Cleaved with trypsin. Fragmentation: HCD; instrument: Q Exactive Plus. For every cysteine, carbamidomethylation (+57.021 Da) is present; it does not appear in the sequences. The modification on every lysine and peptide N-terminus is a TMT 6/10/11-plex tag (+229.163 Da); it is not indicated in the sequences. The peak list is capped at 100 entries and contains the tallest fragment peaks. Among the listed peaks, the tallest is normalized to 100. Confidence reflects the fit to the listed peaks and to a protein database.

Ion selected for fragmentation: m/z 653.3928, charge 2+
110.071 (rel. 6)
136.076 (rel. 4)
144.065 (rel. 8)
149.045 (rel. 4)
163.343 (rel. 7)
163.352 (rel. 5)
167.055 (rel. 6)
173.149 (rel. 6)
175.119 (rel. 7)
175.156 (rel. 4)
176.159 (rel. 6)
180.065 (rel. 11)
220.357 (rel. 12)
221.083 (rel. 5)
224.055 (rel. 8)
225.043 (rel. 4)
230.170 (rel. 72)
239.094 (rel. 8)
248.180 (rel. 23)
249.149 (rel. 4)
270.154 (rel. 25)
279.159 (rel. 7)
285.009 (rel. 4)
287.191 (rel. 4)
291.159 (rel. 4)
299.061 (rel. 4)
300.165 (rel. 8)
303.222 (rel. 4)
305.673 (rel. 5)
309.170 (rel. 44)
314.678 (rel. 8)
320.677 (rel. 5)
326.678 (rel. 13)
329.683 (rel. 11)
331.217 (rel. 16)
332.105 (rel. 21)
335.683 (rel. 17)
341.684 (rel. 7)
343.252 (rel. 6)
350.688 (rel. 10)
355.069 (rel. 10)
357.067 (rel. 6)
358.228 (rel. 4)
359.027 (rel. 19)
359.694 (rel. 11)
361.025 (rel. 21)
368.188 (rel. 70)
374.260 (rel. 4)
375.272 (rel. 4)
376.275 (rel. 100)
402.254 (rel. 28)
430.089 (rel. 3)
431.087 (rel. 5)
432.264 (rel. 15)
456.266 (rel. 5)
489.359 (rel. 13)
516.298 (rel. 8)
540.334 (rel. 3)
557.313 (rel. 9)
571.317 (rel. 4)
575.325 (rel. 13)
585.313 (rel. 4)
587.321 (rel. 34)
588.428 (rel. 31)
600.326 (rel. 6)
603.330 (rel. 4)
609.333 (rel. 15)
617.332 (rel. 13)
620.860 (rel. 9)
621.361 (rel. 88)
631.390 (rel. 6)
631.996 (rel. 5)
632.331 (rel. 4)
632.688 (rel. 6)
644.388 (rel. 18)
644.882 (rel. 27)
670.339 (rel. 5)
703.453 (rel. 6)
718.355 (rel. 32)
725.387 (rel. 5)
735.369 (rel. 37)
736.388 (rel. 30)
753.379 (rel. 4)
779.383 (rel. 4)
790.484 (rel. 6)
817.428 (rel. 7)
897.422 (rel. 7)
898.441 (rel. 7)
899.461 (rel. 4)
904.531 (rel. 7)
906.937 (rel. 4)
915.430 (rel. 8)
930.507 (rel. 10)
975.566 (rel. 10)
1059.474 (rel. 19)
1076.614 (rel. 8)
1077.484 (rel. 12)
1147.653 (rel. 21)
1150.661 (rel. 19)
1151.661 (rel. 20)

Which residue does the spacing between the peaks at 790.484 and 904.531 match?
Measured gap 114.047 versus residue mass 114.043: a match to asparagine (N).

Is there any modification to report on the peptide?
No modification to report.

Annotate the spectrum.
376.28 = y1 | 489.36 = y2 | 588.43 = y3 | 703.45 = y4 | 790.48 = y5 | 904.53 = y6 | 975.57 = y7 | 331.22 = b1 | 402.25 = b2 | 516.30 = b3 | 603.33 = b4 | 718.36 = b5 | 817.43 = b6 | 930.51 = b7 | 585.31 = b4-18 | 303.22 = a1 | 374.26 = a2 | 644.39 = precursor-18^2 | 644.88 = precursor-17^2 | 230.17 = intact tag

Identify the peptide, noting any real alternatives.
TANSDVLK, near certain

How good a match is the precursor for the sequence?
The deviation from the calculated m/z of 653.3926 is +0.4 ppm.

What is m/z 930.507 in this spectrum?
You are looking at b7 at m/z 930.507, which corresponds to the first 7 residues (TANSDVL), charge 1+.

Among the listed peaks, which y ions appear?
y1, y2, y3, y4, y5, y6 and y7.

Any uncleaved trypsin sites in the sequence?
None present.